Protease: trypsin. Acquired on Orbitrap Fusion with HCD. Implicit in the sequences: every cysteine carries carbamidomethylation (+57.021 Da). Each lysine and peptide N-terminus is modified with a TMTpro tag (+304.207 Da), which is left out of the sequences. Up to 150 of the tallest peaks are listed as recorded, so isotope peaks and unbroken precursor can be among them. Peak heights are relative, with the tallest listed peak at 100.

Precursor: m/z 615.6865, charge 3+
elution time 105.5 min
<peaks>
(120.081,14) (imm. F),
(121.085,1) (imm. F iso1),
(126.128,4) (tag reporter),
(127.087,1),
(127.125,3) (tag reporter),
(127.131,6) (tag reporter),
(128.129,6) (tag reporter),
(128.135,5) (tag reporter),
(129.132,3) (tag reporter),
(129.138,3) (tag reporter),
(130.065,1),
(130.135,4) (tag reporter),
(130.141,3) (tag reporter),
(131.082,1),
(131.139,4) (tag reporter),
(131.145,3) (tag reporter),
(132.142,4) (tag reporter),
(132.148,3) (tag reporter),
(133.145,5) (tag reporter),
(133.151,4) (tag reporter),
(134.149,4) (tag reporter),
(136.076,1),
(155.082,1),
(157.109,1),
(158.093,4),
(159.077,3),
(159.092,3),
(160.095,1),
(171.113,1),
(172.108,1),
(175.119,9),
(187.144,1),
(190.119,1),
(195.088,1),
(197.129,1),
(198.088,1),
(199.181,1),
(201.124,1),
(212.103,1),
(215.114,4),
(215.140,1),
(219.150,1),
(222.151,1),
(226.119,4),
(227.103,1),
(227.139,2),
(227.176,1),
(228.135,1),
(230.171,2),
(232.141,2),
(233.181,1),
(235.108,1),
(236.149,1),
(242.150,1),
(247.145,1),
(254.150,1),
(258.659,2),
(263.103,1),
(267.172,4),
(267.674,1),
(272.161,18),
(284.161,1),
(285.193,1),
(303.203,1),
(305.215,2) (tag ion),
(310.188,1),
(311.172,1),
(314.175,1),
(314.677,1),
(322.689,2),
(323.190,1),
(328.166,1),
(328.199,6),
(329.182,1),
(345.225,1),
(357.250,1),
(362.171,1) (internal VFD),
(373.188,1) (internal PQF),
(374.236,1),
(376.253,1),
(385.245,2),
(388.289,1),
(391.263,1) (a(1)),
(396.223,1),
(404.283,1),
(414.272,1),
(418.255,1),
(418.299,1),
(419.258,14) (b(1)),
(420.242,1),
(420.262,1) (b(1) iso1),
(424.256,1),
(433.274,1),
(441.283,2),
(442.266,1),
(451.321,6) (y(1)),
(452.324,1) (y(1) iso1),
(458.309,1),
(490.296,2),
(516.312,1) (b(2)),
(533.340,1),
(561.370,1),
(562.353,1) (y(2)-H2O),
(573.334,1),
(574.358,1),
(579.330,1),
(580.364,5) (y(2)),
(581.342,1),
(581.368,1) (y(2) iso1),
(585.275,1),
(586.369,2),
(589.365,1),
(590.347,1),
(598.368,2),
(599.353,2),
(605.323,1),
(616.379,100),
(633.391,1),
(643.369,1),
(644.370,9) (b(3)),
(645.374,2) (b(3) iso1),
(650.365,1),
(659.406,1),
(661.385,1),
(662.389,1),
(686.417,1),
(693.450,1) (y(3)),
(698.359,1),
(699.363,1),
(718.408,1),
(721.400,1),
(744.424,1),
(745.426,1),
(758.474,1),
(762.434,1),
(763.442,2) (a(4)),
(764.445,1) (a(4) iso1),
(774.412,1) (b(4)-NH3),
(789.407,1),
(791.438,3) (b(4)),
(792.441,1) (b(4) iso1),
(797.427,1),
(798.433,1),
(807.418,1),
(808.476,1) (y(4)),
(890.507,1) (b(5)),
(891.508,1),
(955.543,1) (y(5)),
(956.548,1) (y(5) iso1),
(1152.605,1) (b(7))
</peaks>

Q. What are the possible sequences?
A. {"NPQFVFDIEK": 0.99}
Probable co-eluting peptide: ANDTTFGLAAGVFTR [z=3] - 175.12 -> y(1), 490.30 -> b(2), 579.33 -> y(5), 605.32 -> b(3), 650.37 -> y(6), 721.40 -> y(7), 807.42 -> b(5), 891.51 -> y(9)